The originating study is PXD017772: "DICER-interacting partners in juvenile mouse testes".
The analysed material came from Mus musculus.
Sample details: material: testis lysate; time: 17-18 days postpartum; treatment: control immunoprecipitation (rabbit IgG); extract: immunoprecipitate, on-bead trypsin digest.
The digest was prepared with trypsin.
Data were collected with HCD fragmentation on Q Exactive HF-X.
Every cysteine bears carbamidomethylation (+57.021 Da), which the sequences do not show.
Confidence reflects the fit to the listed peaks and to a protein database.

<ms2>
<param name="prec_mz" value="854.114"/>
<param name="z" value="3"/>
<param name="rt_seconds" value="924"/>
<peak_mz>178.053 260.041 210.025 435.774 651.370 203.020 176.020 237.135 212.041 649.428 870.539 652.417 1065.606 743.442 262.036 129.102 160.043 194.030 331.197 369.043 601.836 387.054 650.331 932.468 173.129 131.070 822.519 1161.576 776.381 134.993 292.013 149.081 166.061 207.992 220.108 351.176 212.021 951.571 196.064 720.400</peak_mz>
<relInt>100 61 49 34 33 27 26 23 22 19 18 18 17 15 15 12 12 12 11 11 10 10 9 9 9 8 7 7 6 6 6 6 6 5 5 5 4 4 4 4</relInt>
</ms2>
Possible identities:
  TVKVNWKADGNSVTQGVDTTQPSK - toss-up
Assigned peaks: 129.102 = y1-18, 331.197 = y3, 932.468 = y9, 173.129 = a2, 1161.576 = y11, 776.381 = y7